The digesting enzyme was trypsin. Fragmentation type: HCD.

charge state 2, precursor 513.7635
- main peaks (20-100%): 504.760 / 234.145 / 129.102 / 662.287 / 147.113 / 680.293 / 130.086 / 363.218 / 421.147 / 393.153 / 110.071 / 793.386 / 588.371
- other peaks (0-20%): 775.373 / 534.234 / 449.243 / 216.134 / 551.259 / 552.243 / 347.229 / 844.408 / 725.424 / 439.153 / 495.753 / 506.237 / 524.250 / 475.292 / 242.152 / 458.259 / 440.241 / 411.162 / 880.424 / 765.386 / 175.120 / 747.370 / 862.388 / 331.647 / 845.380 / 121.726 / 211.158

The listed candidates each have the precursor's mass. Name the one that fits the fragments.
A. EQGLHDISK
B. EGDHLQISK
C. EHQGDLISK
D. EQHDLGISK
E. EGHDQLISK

Candidate B. The b and y ions that match come to 7 for A, 13 for B, 7 for C, 7 for D and 9 for E.

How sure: firm
Fragment matches: y1+ (147.113) | y2+ (234.145) | y3+ (347.229) | y4+ (475.292) | y5+ (588.371) | y6+ (725.424) | y6++ (363.218) | y8++ (449.243) | b4+ (439.153) | b5+ (552.243) | b6+ (680.293) | b7+ (793.386) | b8+ (880.424) | y1-H2O+ (129.102) | y1-NH3+ (130.086) | y2-H2O+ (216.134) | y4-NH3+ (458.259) | y8-H2O++ (440.241) | b4-H2O+ (421.147) | b5-H2O+ (534.234) | b6-H2O+ (662.287) | b6-H2O++ (331.647) | b7-H2O+ (775.373) | a4+ (411.162) | a5+ (524.250) | a7+ (765.386) | precursor-H2O++ (504.760) | int. LQ (242.152) | imm H (110.071)